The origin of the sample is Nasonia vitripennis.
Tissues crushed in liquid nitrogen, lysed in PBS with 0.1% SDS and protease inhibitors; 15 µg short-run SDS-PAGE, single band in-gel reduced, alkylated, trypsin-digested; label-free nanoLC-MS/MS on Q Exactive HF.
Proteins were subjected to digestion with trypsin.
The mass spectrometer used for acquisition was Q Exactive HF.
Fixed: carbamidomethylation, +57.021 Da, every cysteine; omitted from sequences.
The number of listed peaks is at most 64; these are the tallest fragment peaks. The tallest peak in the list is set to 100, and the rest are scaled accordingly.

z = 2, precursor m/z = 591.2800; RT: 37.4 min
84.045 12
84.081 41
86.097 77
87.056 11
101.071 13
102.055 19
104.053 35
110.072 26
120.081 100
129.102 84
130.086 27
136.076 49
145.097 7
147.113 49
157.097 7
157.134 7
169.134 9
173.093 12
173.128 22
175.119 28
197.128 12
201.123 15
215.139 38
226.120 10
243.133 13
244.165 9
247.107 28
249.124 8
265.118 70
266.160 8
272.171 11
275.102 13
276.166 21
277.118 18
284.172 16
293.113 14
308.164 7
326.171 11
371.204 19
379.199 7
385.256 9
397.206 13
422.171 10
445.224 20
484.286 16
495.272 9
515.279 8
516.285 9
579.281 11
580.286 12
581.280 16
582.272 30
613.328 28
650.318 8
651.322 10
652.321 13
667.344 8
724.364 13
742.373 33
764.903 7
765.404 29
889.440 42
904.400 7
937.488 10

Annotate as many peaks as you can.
[(147.113, "y1"), (284.172, "y2"), (371.204, "y3"), (484.286, "y4"), (613.328, "y5"), (742.373, "y6"), (889.440, "y7"), (445.224, "y7++"), (293.113, "b2"), (129.102, "y1-H2O"), (130.086, "y1-NH3"), (266.160, "y2-H2O"), (724.364, "y6-H2O"), (275.102, "b2-H2O"), (422.171, "b3-H2O"), (102.055, "a1"), (265.118, "a2"), (582.272, "precursor-H2O++"), (173.128, "int LS-CO"), (201.123, "int LS"), (215.139, "int EL-CO"), (243.133, "int EL"), (249.124, "int FE-CO"), (277.118, "int FE"), (84.045, "imm. E-H2O"), (84.081, "imm. K-NH3"), (86.097, "imm. L/I"), (110.072, "imm. H"), (120.081, "imm. F"), (136.076, "imm. Y")]

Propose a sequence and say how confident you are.
EYFEELSHK
Match confidence: 99%